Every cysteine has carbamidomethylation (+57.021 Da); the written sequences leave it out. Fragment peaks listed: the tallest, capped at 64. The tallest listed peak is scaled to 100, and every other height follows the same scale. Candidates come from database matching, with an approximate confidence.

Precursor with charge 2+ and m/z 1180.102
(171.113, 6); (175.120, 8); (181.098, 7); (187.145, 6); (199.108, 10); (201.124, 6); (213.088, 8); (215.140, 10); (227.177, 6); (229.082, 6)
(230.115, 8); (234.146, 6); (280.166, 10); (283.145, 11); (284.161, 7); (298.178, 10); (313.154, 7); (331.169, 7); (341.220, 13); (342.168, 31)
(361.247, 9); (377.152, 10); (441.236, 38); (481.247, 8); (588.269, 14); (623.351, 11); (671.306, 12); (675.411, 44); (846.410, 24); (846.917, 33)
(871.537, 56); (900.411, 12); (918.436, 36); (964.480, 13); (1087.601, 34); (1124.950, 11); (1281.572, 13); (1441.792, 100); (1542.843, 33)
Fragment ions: y3 +TIK 361.25; y7 675.41; y9 +PV 871.54; y11 +SE 1087.60; y15 1441.79; y16 +T 1542.84; b2 +[Acetyl]-AD 229.08; b3 +I 342.17; b4 +V 441.24; b5 +M[Oxidation] 588.27; b8 +TQT 918.44; b6-H2O 671.31; b8-H2O 900.41; int. TP-CO 171.11; int. TP-H2O 181.10; int. TI-CO 187.15; int. TP 199.11; int. TV 201.12; int. TI 215.14; int. TQ 230.12; int. M[Oxidation]TQ 377.15
Best match: [Acetyl]-ADIVM[Oxidation]TQTPASVSEPVGGTVTIK (prob. 0.90)
Modified residues: acetylation on the N-terminus and oxidation on M5
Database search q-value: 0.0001
Measured neutral mass: 2358.189 Da
Order taken from the database: A1-D2, T6-Q7, P9-V12, S13-E14, P15-V16, G17-V20, T21-K23

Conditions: Sample source (organism): Homo sapiens. Sample conditions: strain: THP-1; material: nuclear lysate; treatment: anti-QKI5 immunoprecipitation. Peptides were produced with trypsin as the protease. Acquisition details: instrument Q Exactive, fragmentation HCD.